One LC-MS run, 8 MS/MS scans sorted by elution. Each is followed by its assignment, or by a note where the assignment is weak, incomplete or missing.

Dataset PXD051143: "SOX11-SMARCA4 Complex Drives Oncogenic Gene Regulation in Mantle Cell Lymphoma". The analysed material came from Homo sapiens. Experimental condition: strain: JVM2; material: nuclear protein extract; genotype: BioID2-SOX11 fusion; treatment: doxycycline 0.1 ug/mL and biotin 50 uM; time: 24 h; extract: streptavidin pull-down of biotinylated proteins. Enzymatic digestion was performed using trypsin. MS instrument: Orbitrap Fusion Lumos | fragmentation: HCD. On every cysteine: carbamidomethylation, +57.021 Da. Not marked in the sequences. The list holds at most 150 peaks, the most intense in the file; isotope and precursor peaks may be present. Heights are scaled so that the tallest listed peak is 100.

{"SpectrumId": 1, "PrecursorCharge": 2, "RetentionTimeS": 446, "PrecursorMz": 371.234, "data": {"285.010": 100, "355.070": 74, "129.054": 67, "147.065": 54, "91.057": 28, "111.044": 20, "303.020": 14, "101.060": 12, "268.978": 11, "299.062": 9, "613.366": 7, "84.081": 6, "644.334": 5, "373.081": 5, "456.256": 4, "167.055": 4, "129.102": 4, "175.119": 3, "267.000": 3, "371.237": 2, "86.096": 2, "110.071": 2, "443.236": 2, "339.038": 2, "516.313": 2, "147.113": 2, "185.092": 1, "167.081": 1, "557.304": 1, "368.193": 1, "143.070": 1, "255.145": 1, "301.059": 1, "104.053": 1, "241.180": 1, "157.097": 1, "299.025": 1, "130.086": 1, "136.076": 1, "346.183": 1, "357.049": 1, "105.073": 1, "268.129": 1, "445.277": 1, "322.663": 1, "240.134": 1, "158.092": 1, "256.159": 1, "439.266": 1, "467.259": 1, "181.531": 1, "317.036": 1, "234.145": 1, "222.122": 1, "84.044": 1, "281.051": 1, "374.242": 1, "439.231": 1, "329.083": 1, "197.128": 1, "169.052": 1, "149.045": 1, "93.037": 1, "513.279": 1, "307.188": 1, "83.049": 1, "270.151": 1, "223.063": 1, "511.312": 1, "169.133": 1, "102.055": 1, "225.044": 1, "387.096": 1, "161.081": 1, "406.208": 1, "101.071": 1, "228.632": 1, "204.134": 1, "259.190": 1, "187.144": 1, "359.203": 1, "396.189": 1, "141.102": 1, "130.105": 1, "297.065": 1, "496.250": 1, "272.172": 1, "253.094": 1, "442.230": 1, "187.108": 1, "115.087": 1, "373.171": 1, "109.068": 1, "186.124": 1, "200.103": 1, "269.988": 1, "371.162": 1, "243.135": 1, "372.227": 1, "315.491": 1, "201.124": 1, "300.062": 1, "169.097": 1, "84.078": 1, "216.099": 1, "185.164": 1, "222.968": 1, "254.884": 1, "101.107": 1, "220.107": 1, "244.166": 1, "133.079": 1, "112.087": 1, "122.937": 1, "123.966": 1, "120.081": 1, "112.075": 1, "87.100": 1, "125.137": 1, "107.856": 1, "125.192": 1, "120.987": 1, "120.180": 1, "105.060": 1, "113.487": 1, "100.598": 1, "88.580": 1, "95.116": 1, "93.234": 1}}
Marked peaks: 84.081 [immonium K-NH3]; 101.107 [a1]; 129.102 [y1-H2O]; 130.086 [y1-NH3]; 130.105 [y1-H2O 13C]; 147.113 [y1]; 240.134 [b6-NH3++]; 307.188 [y7++]; 371.237 [p++]; 374.242 [y4]; 439.266 [b5]; 445.277 [y5]; 516.313 [y6]; 613.366 [y7]
Candidate: KPAAAGVK (fairly high)
Modified residues: none | Explained intensity: 5% | Order not shown by the fragments: G6-V7

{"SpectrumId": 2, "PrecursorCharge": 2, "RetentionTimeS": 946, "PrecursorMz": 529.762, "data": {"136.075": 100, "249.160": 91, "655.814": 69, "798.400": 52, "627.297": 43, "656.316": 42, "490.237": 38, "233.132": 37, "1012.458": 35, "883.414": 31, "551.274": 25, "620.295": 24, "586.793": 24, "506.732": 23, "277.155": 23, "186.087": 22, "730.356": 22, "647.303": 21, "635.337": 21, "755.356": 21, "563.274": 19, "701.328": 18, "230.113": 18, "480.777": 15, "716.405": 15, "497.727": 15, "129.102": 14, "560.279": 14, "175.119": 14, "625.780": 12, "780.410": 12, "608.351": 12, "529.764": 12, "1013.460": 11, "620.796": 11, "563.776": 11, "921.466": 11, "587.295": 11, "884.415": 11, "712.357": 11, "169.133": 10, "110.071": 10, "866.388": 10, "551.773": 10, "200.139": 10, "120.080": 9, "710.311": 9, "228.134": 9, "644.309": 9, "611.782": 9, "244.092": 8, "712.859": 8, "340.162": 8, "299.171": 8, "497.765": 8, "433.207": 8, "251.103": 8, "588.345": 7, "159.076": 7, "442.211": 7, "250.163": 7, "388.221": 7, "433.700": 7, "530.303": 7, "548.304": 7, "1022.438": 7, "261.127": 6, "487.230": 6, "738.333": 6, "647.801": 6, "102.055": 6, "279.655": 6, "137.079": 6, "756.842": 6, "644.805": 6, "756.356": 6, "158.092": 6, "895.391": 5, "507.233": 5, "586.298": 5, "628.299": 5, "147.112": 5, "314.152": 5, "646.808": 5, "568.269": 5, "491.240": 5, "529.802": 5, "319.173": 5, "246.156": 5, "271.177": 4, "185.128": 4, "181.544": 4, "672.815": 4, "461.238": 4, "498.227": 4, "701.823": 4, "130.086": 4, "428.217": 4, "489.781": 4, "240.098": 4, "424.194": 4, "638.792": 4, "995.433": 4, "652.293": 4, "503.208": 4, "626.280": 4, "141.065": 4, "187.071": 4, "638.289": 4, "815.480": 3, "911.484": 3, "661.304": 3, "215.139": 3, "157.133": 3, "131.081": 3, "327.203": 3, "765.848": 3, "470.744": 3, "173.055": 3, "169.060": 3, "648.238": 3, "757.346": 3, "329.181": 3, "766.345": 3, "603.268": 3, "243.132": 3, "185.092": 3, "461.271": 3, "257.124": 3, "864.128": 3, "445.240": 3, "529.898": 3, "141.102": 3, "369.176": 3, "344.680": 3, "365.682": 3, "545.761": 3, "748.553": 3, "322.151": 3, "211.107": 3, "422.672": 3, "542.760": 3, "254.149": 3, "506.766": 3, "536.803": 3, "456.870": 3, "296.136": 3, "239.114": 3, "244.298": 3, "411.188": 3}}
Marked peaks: 129.102 [y1-H2O]; 130.086 [y1-NH3]; 136.075 [immonium Y]; 137.079 [immonium Y 13C]; 147.112 [y1]; 233.132 [a2]; 261.127 [b2]; 424.194 [b3]; 461.271 [y4]; 497.765 [p-CH4SO++]; 529.764 [p++]; 548.304 [y5]; 635.337 [y6]; 798.400 [y7]; 895.391 [b8-NH3]; 911.484 [y8]
Candidate: M[+15.9949]IYSSSNLK (high)
Modified residues: oxidation on M1 | Explained intensity: 18% | Order not shown by the fragments: S6-L8
Looks chimeric with: YLANIEQQHGNSGR, charge 3, m/z 529.59; its peaks: 175.119 [y1]; 277.155 [b2]; 319.173 [y3]; 490.237 [y5]; 627.297 [y6]; 755.356 [y7]; 883.414 [y8]; 1012.458 [y9]

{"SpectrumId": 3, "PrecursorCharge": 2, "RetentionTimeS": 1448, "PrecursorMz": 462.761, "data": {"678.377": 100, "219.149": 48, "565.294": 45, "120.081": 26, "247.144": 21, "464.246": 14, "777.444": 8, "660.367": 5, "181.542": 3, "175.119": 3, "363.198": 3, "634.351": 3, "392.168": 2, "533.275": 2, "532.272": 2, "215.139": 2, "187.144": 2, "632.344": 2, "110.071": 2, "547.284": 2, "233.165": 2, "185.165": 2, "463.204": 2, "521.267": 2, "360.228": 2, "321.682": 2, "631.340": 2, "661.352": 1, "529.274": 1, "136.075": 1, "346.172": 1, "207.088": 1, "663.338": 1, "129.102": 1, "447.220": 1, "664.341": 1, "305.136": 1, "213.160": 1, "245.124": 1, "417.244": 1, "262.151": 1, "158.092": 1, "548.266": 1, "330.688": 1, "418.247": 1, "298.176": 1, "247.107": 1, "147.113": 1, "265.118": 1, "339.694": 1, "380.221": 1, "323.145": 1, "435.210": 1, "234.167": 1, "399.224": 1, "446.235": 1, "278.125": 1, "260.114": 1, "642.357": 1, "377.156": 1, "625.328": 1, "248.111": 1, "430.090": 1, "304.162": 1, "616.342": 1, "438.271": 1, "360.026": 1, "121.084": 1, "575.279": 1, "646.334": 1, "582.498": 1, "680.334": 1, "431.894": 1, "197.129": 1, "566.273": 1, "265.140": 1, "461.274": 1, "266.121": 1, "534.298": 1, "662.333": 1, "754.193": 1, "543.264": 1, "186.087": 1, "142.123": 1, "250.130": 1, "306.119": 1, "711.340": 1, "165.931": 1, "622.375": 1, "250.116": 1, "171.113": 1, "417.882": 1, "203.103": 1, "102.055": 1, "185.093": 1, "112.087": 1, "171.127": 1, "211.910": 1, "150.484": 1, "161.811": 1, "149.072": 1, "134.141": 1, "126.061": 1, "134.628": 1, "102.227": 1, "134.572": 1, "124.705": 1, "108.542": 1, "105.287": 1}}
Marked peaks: 112.087 [immonium R-NH3]; 120.081 [immonium F]; 121.084 [immonium F 13C]; 158.092 [y1-NH3]; 175.119 [y1]; 185.093 [TT-H2O internal]; 185.165 [VI-CO internal]; 187.144 [IT-CO internal]; 197.129 [IT-H2O internal]; 203.103 [TT internal]; 213.160 [VI internal]; 215.139 [IT internal]; 219.149 [a2]; 245.124 [y2-NH3]; 247.144 [b2]; 262.151 [y2]; 330.688 [y6-H2O++]; 339.694 [y6++]; 346.172 [y3-NH3]; 360.228 [b3]; 363.198 [y3]; 380.221 [y7-H2O++]; 446.235 [y4-H2O]; 447.220 [y4-NH3]; 547.284 [y5-H2O]; 548.266 [y5-NH3]; 565.294 [y5]; 660.367 [y6-H2O]; 661.352 [y6-NH3]; 678.377 [y6]; 777.444 [y7]
Candidate: FVITTTSR (high)
Modified residues: none | Explained intensity: 79% | Order not shown by the fragments: none

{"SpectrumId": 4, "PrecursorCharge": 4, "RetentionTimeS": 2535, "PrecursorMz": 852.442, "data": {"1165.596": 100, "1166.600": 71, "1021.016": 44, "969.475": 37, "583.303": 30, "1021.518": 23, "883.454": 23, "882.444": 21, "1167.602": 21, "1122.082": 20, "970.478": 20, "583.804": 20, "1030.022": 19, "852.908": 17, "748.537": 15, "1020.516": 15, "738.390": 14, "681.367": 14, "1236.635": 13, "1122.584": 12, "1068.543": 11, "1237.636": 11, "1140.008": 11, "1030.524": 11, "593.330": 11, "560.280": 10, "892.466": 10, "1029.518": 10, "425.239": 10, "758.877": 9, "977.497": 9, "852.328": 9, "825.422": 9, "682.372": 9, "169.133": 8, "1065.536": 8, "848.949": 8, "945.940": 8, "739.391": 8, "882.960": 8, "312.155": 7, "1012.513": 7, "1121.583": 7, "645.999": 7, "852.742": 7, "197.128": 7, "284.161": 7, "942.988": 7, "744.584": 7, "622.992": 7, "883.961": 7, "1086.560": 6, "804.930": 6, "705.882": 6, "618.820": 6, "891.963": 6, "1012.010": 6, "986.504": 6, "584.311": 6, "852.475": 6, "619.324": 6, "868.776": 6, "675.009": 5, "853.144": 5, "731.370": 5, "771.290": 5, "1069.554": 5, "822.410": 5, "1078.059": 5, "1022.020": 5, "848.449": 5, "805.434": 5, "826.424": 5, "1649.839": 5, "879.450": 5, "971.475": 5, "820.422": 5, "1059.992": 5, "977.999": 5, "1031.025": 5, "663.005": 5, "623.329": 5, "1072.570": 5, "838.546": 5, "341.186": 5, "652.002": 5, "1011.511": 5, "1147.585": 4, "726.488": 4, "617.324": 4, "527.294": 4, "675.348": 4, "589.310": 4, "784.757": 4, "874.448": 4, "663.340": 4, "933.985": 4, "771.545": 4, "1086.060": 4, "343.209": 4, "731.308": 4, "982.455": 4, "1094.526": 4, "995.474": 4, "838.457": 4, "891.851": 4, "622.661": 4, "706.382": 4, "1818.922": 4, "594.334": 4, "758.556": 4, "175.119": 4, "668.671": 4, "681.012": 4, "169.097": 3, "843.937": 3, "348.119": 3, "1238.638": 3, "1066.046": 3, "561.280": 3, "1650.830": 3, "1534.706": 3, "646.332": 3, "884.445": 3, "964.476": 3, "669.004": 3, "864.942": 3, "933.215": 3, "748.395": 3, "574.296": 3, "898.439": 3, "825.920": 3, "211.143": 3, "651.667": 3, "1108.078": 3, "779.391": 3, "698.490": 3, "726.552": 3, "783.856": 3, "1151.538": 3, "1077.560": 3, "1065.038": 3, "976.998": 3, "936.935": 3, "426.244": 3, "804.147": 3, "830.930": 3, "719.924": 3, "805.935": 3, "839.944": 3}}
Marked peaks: 169.097 [PA internal]; 169.133 [PV-CO internal]; 175.119 [y1]; 197.128 [PV internal]; 211.143 [b2]; 284.161 [PVS internal]; 312.155 [PVD internal]; 341.186 [y7++]; 343.209 [y3]; 425.239 [b4]; 426.244 [b4 13C]; 527.294 [y5]; 574.296 [y13-H2O++]; 583.303 [y13++]; 583.804 [y13++ 13C]; 593.330 [b6]; 594.334 [b6 13C]; 618.820 [y14++]; 619.324 [y14++ 13C]; 681.367 [y7]; 682.372 [y7 13C]; 705.882 [b13++]; 706.382 [b13++ 13C]; 738.390 [y8]; 739.391 [y8 13C]; 804.930 [b15++]; 805.434 [b15++ 13C]; 805.935 [b15++ 13C2]; 825.422 [y9]; 826.424 [y9 13C]; 848.449 [b16++]; 848.949 [b16++ 13C]; 882.444 [y10]; 882.960 [b17-H2O++]; 883.454 [b17-NH3++]; 883.961 [b17-NH3++ 13C]; 891.963 [b17++]; 892.466 [b17++ 13C]; 969.475 [y11]; 970.478 [y11 13C]; 971.475 [y11 13C2]; 976.998 [b19-H2O++]; 977.497 [b19-NH3++]; 977.999 [b19-NH3++ 13C]; 1020.516 [b20-H2O++]; 1021.016 [b20-NH3++]; 1021.518 [b20-NH3++ 13C]; 1022.020 [b20-NH3++ 13C2]; 1029.518 [b20++]; 1030.022 [b20++ 13C]; 1030.524 [b20++ 13C2]; 1031.025 [b20++ 13C3]; 1068.543 [y12]; 1069.554 [y12 13C]; 1086.060 [b21++]; 1086.560 [b21++ 13C]; 1121.583 [b22++]; 1147.585 [y13-H2O]; 1165.596 [y13]; 1166.600 [y13 13C]; 1167.602 [y13 13C2]; 1236.635 [y14]; 1237.636 [y14 13C]; 1238.638 [y14 13C2]
Candidate: LPVDPAPPCPRPLPTSSTSSLAPVSGSGPGPSPAR (high)
Modified residues: only the fixed ones | Explained intensity: 64% | Order not shown by the fragments: L1-P2, V3-D4, P5-A6, P7-L13, P14-T15, T18-S20, P29-G30, P31-S32, P33-A34

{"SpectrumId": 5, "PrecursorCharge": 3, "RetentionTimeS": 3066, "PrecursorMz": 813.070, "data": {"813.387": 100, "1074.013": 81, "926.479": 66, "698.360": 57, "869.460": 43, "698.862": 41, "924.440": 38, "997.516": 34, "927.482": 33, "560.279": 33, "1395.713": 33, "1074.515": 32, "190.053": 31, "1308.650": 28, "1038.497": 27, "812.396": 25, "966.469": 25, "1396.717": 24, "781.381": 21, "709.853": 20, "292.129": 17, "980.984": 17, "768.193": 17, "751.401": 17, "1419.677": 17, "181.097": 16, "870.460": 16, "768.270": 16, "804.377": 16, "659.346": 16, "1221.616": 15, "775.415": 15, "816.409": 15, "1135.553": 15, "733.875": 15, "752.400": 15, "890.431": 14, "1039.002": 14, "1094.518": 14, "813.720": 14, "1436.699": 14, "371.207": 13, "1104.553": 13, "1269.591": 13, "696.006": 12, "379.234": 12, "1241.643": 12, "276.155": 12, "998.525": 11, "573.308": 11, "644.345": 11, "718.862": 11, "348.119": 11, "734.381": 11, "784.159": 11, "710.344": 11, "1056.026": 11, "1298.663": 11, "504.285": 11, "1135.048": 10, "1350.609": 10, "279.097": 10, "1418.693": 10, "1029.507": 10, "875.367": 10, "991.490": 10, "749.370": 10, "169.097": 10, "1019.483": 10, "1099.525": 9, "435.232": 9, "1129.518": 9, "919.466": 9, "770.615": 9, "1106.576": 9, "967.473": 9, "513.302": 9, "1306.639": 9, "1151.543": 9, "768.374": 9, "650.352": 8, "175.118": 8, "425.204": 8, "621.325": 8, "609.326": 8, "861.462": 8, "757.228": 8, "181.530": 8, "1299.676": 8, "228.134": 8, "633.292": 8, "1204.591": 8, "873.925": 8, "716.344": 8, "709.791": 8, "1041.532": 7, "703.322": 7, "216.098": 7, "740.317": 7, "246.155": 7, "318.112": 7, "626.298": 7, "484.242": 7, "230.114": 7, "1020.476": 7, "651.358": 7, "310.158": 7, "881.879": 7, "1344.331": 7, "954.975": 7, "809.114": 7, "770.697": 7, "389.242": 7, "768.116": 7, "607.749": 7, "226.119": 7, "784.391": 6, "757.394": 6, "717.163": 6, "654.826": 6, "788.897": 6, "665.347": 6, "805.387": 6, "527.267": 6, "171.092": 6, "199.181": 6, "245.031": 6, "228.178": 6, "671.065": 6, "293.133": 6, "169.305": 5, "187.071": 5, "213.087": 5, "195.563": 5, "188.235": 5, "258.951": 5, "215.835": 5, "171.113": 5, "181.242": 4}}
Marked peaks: 175.118 [y1]; 213.087 [b2-H2O]; 216.098 [ASG internal]; 226.119 [APG internal]; 230.114 [AAS internal]; 246.155 [y2]; 379.234 [PPLA internal]; 425.204 [b4]; 435.232 [y8++]; 573.308 [y5]; 609.326 [b6]; 621.325 [y12++]; 644.345 [y6]; 698.360 [y14++]; 698.862 [y14++ 13C]; 733.875 [y15++]; 734.381 [y15++ 13C]; 749.370 [b8-H2O]; 869.460 [y8]; 870.460 [y8 13C]; 926.479 [y9]; 927.482 [y9 13C]; 997.516 [y10]; 998.525 [y10 13C]; 1241.643 [y12]; 1298.663 [y13]; 1299.676 [y13 13C]; 1395.713 [y14]; 1396.717 [y14 13C]
Candidate: [+42.0106]-STPPLAASGM[+15.9949]APGPFAGPQAQQAAR (high)
Modified residues: acetylation on the N-terminus and oxidation on M10 | Explained intensity: 28% | Order not shown by the fragments: S1-P4, L5-A6, A7-M10, P14-F15, P18-Q19, Q21-A23

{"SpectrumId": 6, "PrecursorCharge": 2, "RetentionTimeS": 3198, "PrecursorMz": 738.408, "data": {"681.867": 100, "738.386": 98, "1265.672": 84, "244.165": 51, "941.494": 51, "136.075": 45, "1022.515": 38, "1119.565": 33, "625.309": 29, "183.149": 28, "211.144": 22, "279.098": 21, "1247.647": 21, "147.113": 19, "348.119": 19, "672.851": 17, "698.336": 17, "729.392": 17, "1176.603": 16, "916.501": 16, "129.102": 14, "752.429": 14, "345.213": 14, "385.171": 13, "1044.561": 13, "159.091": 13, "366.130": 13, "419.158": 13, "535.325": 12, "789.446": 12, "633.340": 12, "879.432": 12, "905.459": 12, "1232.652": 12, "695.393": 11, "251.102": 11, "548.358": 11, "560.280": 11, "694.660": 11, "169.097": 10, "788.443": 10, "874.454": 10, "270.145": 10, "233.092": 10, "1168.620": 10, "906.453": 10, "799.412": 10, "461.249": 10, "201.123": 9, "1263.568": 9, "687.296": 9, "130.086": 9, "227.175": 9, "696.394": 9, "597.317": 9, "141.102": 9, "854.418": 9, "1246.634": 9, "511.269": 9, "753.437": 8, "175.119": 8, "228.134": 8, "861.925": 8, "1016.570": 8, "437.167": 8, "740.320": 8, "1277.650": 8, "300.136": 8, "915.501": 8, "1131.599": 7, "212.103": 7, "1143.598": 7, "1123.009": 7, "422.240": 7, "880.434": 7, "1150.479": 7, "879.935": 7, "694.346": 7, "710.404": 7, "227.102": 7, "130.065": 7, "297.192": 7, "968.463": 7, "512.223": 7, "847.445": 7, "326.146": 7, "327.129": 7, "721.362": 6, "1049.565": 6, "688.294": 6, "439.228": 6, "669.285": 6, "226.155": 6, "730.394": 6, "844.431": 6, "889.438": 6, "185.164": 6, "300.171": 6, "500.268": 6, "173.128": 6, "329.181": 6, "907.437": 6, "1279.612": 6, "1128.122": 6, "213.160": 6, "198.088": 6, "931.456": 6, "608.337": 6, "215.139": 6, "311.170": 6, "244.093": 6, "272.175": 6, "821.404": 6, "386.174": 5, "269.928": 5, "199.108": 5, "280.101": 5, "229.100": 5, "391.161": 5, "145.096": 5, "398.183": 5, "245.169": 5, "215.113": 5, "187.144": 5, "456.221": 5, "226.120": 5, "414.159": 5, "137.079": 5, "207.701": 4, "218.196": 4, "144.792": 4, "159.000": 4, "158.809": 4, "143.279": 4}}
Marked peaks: 129.102 [y1-H2O]; 130.086 [y1-NH3]; 147.113 [y1]; 183.149 [a2]; 211.144 [b2]; 212.103 [PGG internal]; 226.155 [y2-H2O]; 228.134 [GGI internal]; 244.165 [y2]; 245.169 [y2 13C]; 422.240 [b5]; 535.325 [b6]; 633.340 [y13++]; 681.867 [y14++]; 941.494 [y9]; 1168.620 [y12]; 1232.652 [b13]; 1265.672 [y13]
Candidate: LPPGGIPGIDLSDPK (medium) or LPPGGLPGIDLSDPK (very low)

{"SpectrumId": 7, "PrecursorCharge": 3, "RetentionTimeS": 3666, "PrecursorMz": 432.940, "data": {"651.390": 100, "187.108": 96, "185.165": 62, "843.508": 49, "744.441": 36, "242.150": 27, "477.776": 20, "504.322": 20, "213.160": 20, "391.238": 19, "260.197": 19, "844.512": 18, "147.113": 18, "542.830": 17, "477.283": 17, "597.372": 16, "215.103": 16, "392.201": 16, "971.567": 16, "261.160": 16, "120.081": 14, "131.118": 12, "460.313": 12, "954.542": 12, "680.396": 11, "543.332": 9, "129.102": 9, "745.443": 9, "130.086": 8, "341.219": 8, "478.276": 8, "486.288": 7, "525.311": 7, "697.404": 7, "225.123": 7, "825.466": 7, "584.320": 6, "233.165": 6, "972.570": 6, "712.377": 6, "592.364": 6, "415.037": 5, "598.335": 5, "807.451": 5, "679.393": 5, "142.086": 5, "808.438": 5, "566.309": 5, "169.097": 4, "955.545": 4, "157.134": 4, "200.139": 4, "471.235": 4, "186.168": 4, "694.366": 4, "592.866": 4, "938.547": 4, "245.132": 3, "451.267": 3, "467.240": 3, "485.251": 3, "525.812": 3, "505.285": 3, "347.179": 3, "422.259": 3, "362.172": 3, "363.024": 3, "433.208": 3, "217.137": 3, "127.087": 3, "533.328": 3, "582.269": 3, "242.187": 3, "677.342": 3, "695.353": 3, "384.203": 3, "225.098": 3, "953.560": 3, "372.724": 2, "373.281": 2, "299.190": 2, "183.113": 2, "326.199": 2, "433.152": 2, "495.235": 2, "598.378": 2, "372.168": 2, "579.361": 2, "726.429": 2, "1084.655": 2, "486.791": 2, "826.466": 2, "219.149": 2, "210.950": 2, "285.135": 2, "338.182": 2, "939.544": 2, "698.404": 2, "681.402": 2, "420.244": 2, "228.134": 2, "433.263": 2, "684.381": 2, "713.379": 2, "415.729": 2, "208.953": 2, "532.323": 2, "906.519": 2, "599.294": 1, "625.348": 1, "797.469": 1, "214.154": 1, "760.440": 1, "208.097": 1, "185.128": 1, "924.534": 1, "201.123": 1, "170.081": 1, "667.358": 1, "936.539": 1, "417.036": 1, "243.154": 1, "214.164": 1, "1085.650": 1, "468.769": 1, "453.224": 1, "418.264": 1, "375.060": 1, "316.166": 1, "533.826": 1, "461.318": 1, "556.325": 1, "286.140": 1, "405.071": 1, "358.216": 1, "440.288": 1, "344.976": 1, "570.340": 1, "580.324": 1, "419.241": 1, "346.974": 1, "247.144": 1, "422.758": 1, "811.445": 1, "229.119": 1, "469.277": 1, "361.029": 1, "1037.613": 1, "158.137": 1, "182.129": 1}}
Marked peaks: 120.081 [immonium F]; 129.102 [y1-H2O]; 130.086 [y1-NH3]; 147.113 [y1]; 183.113 [SL-H2O internal]; 185.165 [a2]; 186.168 [a2 13C]; 200.139 [QV-CO internal]; 201.123 [SL internal]; 213.160 [b2]; 214.154 [LQ-CO internal]; 214.164 [b2 13C]; 219.149 [VF-CO internal]; 225.098 [HS internal]; 228.134 [QV internal]; 242.150 [LQ internal]; 242.187 [y2-H2O]; 243.154 [LQ internal 13C]; 247.144 [VF internal]; 260.197 [y2]; 285.135 [FH internal]; 299.190 [y5++]; 338.182 [HSL internal]; 341.219 [VLQ internal]; 372.168 [FHS internal]; 372.724 [y6++]; 373.281 [y3]; 384.203 [VFH internal]; 422.259 [y7++]; 422.758 [y7++ 13C]; 440.288 [VLQV internal]; 451.267 [HSLL internal]; 460.313 [y4]; 461.318 [y4 13C]; 471.235 [VFHS internal]; 477.283 [y8-H2O++]; 477.776 [y8-NH3++]; 478.276 [y8-NH3++ 13C]; 485.251 [FHSL internal]; 486.288 [y8++]; 486.791 [y8++ 13C]; 542.830 [y9++]; 543.332 [y9++ 13C]; 579.361 [y5-H2O]; 592.364 [y10++]; 592.866 [y10++ 13C]; 597.372 [y5]; 598.378 [y5 13C]; 726.429 [y6-H2O]; 744.441 [y6]; 745.443 [y6 13C]; 843.508 [y7]; 844.512 [y7 13C]; 906.519 [b8-H2O]; 924.534 [b8]; 953.560 [y8-H2O]; 954.542 [y8-NH3]; 955.545 [y8-NH3 13C]; 971.567 [y8]; 972.570 [y8 13C]; 1037.613 [b9]; 1084.655 [y9]; 1085.650 [y9 13C]
Candidate: IVLQVFHSLLK (high)
Modified residues: none | Explained intensity: 51% | Order not shown by the fragments: none
Looks chimeric with: DVFLMLK, charge 2, m/z 433.25; its peaks: 215.103 [b2]; 362.172 [b3]; 391.238 [y3]; 504.322 [y4]; 651.390 [y5]

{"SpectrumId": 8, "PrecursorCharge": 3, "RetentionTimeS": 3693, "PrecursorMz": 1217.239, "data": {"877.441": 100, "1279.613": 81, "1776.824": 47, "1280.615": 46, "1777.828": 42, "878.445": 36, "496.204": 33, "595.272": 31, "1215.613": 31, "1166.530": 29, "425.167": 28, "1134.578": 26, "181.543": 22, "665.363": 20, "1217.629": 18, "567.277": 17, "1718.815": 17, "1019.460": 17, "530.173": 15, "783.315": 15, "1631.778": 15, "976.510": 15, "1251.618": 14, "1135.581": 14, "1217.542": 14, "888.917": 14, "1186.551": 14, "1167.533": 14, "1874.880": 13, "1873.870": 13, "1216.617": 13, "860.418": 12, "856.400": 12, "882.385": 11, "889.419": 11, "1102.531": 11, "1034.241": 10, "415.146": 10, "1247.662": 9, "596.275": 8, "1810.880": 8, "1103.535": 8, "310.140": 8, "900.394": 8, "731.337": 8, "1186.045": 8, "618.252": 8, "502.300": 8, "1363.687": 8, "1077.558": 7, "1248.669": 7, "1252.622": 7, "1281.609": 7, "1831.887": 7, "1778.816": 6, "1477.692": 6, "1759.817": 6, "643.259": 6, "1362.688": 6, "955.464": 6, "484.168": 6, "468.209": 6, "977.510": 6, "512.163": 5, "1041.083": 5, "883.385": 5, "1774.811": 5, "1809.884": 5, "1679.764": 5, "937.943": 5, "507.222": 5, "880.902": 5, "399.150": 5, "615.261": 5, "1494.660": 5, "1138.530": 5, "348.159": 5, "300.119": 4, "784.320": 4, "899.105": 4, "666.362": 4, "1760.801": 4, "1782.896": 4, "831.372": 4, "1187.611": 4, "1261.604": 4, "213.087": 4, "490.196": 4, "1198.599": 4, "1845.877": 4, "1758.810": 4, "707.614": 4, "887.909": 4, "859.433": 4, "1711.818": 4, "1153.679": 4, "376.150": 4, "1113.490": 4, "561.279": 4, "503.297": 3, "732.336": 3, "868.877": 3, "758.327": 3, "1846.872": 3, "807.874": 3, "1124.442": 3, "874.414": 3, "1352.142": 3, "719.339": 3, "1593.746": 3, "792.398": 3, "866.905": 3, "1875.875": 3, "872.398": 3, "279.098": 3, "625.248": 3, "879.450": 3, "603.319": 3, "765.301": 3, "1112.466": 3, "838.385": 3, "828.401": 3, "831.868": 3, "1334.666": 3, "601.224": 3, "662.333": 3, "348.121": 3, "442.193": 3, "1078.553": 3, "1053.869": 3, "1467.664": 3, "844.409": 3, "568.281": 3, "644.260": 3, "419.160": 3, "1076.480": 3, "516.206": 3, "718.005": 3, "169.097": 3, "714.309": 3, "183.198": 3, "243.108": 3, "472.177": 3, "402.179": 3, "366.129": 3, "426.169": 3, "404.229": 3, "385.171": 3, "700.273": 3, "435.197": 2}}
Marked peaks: 213.087 [PD internal]; 243.108 [NQ internal]; 279.098 [DY internal]; 300.119 [PSD internal]; 310.140 [PPD internal]; 348.159 [M[+15.9949]VT internal]; 376.150 [PDY internal]; 399.150 [PDDA internal]; 402.179 [THY internal]; 415.146 [PSDD internal]; 425.167 [PPDD internal]; 426.169 [PPDD internal 13C]; 490.196 [PDYN internal]; 496.204 [PPDDA internal]; 502.300 [y4]; 530.173 [PSDDD internal]; 561.279 [HYFL internal]; 595.272 [PPDDAV internal]; 596.275 [PPDDAV internal 13C]; 618.252 [PDYNQ internal]; 643.259 [PSDDDL internal]; 644.260 [PSDDDL internal 13C]; 665.363 [y5]; 666.362 [y5 13C]; 719.339 [b7]; 731.337 [PDYNQL internal]; 732.336 [PDYNQL internal 13C]; 792.398 [b8-CH4SO]; 828.401 [a8]; 838.385 [b8-H2O]; 856.400 [b8]; 859.433 [y7-H2O]; 860.418 [y7-NH3]; 877.441 [y7]; 878.445 [y7 13C]; 879.450 [y7 13C2]; 887.909 [b16++]; 888.917 [y16++]; 889.419 [y16++ 13C]; 955.464 [b9-CH4SO]; 976.510 [y8]; 977.510 [y8 13C]; 1019.460 [b9]; 1077.558 [y9]; 1078.553 [y9 13C]; 1102.531 [b10-CH4SO]; 1103.535 [b10-CH4SO 13C]; 1134.578 [y10]; 1135.581 [y10 13C]; 1138.530 [a10]; 1166.530 [b10]; 1167.533 [b10 13C]; 1186.045 [y22++]; 1186.551 [y22++ 13C]; 1215.613 [b11-CH4SO]; 1216.617 [b11-CH4SO 13C]; 1217.629 [b11-CH4SO 13C2]; 1247.662 [y11]; 1248.669 [y11 13C]; 1251.618 [a11]; 1252.622 [a11 13C]; 1261.604 [b11-H2O]; 1279.613 [b11]; 1280.615 [b11 13C]; 1281.609 [b11 13C2]; 1362.688 [y12]; 1363.687 [y12 13C]; 1679.764 [y15]; 1758.810 [y16-H2O]; 1759.817 [y16-H2O 13C]; 1774.811 [b16]; 1776.824 [y16]; 1777.828 [y16 13C]; 1809.884 [b17-CH4SO]; 1810.880 [b17-CH4SO 13C]; 1845.877 [a17]; 1846.872 [a17 13C]; 1873.870 [b17]; 1874.880 [b17 13C]; 1875.875 [b17 13C2]
Candidate: GTNVM[+15.9949]VTHYFLPPDDAVPSDDDLGTVPDYNQLK (high)
Modified residues: oxidation on M5 | Explained intensity: 75% | Order not shown by the fragments: G1-T7, P12-A16, S19-D21, P27-D28, N30-K33